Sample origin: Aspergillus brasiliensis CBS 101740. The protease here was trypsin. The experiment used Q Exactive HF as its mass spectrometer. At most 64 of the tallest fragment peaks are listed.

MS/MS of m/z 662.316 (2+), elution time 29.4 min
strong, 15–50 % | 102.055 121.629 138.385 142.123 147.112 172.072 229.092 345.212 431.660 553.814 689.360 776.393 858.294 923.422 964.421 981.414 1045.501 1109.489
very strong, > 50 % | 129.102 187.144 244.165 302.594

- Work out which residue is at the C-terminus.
  Lysine, i.e. K.

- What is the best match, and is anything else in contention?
  LTGEM[Oxidation]SGWTTPK
Conf.: confident

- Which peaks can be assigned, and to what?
  102.055 -> E immonium, 129.102 -> y1-H2O, 147.112 -> y1, 187.144 -> a2, 244.165 -> y2, 345.212 -> y3, 689.360 -> y6, 776.393 -> y7, 923.422 -> y8, 1109.489 -> y10